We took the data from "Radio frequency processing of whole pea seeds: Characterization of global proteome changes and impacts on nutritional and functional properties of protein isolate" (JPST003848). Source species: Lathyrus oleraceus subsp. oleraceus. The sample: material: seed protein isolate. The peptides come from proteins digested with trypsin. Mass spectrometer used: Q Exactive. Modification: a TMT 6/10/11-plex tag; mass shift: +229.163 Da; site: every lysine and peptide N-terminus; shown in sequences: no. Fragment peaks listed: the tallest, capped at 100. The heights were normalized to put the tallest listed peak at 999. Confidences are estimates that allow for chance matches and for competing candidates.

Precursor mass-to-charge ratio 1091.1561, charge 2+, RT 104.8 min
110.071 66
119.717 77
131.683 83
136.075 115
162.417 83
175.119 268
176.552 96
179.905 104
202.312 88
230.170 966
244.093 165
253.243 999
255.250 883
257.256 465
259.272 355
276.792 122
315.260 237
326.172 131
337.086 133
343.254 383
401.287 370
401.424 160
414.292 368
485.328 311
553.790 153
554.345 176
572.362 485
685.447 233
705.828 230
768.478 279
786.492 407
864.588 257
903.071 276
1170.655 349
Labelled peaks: 175.119 y1 +R, 401.287 y3 +LI, 343.254 b1 +L, 414.292 b2 +A, 485.328 b3 +A, 572.362 b4 +S, 685.447 b5 +L, 786.492 b6 +T, 554.345 b4-H2O, 768.478 b6-H2O, 315.260 a1, 230.170 whole tag
Candidates, best first:
* LAASLTLLPLNELSDLIR [0.90]
Mods: only the fixed ones
Chemical formula: C96[13C]4H174N23[15N]O29
Monoisotopic mass: 2180.2983 Da
Error: -0.3 ppm
Share of listed intensity explained: 45%
Precursor neutral mass: 2180.298 Da